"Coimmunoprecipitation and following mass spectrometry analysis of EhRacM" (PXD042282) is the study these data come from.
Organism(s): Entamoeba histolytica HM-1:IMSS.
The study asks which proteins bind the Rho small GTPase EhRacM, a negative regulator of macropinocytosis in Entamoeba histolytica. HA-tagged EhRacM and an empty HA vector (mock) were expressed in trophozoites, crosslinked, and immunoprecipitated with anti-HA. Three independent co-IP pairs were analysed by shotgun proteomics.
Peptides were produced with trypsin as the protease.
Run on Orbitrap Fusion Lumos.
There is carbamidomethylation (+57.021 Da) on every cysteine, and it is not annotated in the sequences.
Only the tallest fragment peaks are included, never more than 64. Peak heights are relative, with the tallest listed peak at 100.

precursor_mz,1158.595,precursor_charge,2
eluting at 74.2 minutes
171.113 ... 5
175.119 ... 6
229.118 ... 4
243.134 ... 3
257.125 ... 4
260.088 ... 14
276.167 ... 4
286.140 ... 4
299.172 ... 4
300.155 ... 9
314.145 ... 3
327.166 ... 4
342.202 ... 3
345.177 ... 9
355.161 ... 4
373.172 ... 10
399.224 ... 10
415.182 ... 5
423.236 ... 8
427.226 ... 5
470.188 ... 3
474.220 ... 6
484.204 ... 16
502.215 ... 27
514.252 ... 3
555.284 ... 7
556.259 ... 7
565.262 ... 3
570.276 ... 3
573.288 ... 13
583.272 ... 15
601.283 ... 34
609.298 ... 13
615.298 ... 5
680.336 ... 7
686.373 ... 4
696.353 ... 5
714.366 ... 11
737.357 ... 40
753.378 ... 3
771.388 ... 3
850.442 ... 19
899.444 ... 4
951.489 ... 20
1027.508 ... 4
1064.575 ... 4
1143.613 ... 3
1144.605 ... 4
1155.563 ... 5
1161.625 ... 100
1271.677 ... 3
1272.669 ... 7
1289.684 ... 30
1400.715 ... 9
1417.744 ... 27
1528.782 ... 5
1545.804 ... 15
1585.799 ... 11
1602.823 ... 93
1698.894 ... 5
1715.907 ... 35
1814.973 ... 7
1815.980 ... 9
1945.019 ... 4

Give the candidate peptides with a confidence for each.
SDGLEVIGQQQPLTLGAGEFTR
Reliability: 99%

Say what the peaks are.
y11 at 1161.625, y15 at 1602.823, y7 at 737.357, y16 at 1715.907, b6 at 601.283, y12 at 1289.684, y13 at 1417.744, b5 at 502.215, y9 at 951.489, y8 at 850.442, b5-H2O at 484.204, b6-H2O at 583.272, y14 at 1545.804, b3 at 260.088, y5 at 609.298, a6 at 573.288, b7 at 714.366, y15-NH3 at 1585.799, b4 at 373.172, GLEV internal at 399.224, y17 isotope at 1815.980, a4 at 345.177, y13-NH3 at 1400.715, GLE internal at 300.155, y3 at 423.236, y17 at 1814.973, y12-NH3 at 1272.669, y6 at 680.336, y1 at 175.119, a5 at 474.220, GL internal at 171.113, DGLE internal at 415.182, y14-NH3 at 1528.782, b11 at 1155.563, y16-NH3 at 1698.894, b7-H2O at 696.353, DGL internal at 286.140, b10 at 1027.508, b4-H2O at 355.161, IGQ internal at 299.172, a7 at 686.373, y2 at 276.167, b9 at 899.444, QQ internal at 257.125, y11-NH3 at 1144.605, y10 at 1064.575, EV internal at 229.118, b8 at 771.388, LEV internal at 342.202, y11-H2O at 1143.613, GQQ internal at 314.145, LE internal at 243.134, y12-H2O at 1271.677, b8-H2O at 753.378

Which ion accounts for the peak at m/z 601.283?
That peak, m/z 601.283, is b6: the first 6 residues (SDGLEV), charge 1+.

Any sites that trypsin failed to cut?
Missed cleavages: none.

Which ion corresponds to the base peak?
m/z 1161.625 is labelled y11, which refers to the last 11 residues (PLTLGAGEFTR), charge 1+.

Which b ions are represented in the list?
b3, b4, b5, b6, b7, b8, b9, b10 and b11.